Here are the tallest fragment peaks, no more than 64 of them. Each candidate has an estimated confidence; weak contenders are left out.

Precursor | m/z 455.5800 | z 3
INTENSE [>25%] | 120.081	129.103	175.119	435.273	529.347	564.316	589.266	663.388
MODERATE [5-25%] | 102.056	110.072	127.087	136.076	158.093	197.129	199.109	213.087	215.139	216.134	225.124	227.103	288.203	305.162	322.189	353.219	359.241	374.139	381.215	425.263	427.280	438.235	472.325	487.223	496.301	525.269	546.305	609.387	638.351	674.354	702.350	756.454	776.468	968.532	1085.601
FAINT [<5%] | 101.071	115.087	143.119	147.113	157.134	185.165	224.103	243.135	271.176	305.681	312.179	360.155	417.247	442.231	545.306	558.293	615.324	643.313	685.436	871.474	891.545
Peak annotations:
- y1 +R, 175.119
- y2 +F, 322.189
- y3 +L, 435.273
- y4 +E, 564.316
- y5 +V, 663.388
- y6 +L, 776.468
- b2 +SK, 216.134
- b4 +PE, 442.231
- b5 +M[Oxidation], 589.266
- b6 +L, 702.350
- y1-NH3, 158.093
- y2-NH3, 305.162
- y4-H2O, 546.305
- y9-CH4SO, 1085.601
- b2-NH3, 199.109
- b5-CH4SO, 525.269
- b6-CH4SO, 638.351
- a6, 674.354
- internal PEM[Oxidation], 374.139
- internal PEM[Oxidation]L, 487.223
- imm E, 102.056
- imm F, 120.081
Matches:
#1 SKPEM[Oxidation]LVELFR 0.98
Modified residues: oxidation on M5 | Molecular formula: C61H101N15O18S | Error: +0.9 ppm | Matched intensity: 48% | Bonds covered: 8 of 10 | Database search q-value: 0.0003 | Stretches of unproven order: S1-K2, P3-E4

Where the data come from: The sample was obtained from Enterobacter cloacae. Conditions of this sample: strain: ATCC 23355; material: cell lysate; extract: streptavidin enrichment of click-labelled proteins. Digested with trypsin. Mass spectrometer: Q Exactive Plus. Note that fragments of known charge are reported as if singly charged.